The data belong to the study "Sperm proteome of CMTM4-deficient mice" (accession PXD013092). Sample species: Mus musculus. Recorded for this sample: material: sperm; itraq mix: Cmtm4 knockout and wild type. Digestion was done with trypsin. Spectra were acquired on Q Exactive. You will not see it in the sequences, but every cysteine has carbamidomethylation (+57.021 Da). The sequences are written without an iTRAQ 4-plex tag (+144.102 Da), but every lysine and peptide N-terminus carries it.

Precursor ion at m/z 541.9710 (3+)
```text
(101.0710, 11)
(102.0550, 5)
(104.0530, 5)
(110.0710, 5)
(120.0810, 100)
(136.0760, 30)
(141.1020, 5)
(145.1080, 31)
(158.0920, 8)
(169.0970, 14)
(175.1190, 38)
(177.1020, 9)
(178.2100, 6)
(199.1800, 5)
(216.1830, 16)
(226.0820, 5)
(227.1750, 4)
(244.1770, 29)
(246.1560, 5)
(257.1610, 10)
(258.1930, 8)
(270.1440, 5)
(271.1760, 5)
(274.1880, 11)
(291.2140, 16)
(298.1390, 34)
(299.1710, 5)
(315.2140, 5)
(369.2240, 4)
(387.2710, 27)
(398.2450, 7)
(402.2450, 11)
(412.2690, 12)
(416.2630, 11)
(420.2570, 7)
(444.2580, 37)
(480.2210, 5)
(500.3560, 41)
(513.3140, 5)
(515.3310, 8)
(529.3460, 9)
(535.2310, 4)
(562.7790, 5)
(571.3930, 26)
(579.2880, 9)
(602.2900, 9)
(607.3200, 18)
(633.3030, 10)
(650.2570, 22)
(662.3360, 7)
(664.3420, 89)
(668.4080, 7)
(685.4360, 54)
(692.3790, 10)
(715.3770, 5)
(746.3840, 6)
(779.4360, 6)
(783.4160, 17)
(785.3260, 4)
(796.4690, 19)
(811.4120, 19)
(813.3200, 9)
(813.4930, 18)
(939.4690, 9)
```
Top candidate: LGEYGFQNAILVR
Estimated confidence: possible
Other candidates: LGEYGFQNALIVR (possible)
Observed mass: 1622.891 Da
Fragment matches (best match): imm(F) = 120.0810, b(5) = 664.3420, y(6) = 685.4360, y(4) = 500.3560, y(1) = 175.1190, b(3) = 444.2580, tag ion = 145.1080, imm(Y) = 136.0760, y(3) = 387.2710, y(5) = 571.3930, y(7)-NH3 = 796.4690, b(6) = 811.4120, y(7) = 813.4930, b(4) = 607.3200, a(6) = 783.4160, a(3) = 416.2630, y(2) = 274.1880, imm(Q) = 101.0710, y(2)-NH3 = 257.1610, b(7) = 939.4690, b(1) = 258.1930, y(1)-NH3 = 158.0920, y(6)-NH3 = 668.4080, NAI internal = 299.1710, imm(E) = 102.0550, b(2) = 315.2140, IL-CO internal = 199.1800, IL internal = 227.1750